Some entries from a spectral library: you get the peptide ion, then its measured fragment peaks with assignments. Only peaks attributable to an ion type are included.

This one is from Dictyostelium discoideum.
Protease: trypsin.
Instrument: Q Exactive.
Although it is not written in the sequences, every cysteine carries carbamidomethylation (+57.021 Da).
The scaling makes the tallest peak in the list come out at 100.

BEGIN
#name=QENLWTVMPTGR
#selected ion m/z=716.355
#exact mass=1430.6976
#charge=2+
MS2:
MZ=241.082; h=22; assignment=b2-NH3
MZ=258.108; h=34; assignment=b2
MZ=355.125; h=76; assignment=b3-NH3
MZ=372.149; h=25; assignment=b3
MZ=413.214; h=24; assignment=y4-NH3
MZ=430.239; h=53; assignment=y4
MZ=467.219; h=17; assignment=b4-H2O
MZ=468.209; h=23; assignment=b4-NH3
MZ=561.281; h=56; assignment=y5
MZ=660.349; h=29; assignment=y6
MZ=707.343; h=35; assignment=prec-H2O 2+
MZ=761.395; h=100; assignment=y7
MZ=947.476; h=91; assignment=y8
MZ=1060.569; h=26; assignment=y9
MZ=1174.601; h=45; assignment=y10
END
Reliability: very strong

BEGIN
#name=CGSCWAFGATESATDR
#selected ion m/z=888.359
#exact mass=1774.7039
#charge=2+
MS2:
MZ=133.043; h=7; assignment=a1
MZ=175.119; h=21; assignment=y1
MZ=218.059; h=11; assignment=b2
MZ=287.080; h=13; assignment=b3-H2O
MZ=305.092; h=23; assignment=b3
MZ=347.117; h=13; assignment=internal CW
MZ=418.153; h=6; assignment=internal CWA
MZ=447.109; h=13; assignment=b4-H2O
MZ=465.118; h=10; assignment=b4
MZ=549.259; h=27; assignment=y5
MZ=722.238; h=6; assignment=b6
MZ=779.348; h=21; assignment=y7
MZ=850.382; h=15; assignment=y8
MZ=907.410; h=100; assignment=y9
MZ=1054.477; h=93; assignment=y10
MZ=1125.518; h=82; assignment=y11
MZ=1311.606; h=27; assignment=y12
MZ=1471.617; h=8; assignment=y13
MZ=1472.621; h=10; assignment=y13 isotope
END
Reliability: very strong

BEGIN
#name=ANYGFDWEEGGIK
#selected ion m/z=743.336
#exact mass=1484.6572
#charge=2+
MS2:
MZ=120.081; h=47; assignment=imm(F)
MZ=136.076; h=79; assignment=imm(Y)
MZ=147.112; h=13; assignment=y1
MZ=158.093; h=12; assignment=a2
MZ=169.060; h=27; assignment=b2-NH3
MZ=186.087; h=84; assignment=b2
MZ=221.090; h=14; assignment=internal YG
MZ=335.133; h=13; assignment=internal NYG
MZ=374.239; h=31; assignment=y4
MZ=389.145; h=24; assignment=b4-NH3
MZ=406.174; h=10; assignment=b4
MZ=483.184; h=11; assignment=internal YGFD
MZ=503.281; h=31; assignment=y5
MZ=632.322; h=25; assignment=y6
MZ=818.405; h=62; assignment=y7
MZ=933.428; h=78; assignment=y8
MZ=1080.499; h=41; assignment=y9
MZ=1137.522; h=100; assignment=y10
MZ=1300.577; h=27; assignment=y11
END
Reliability: very strong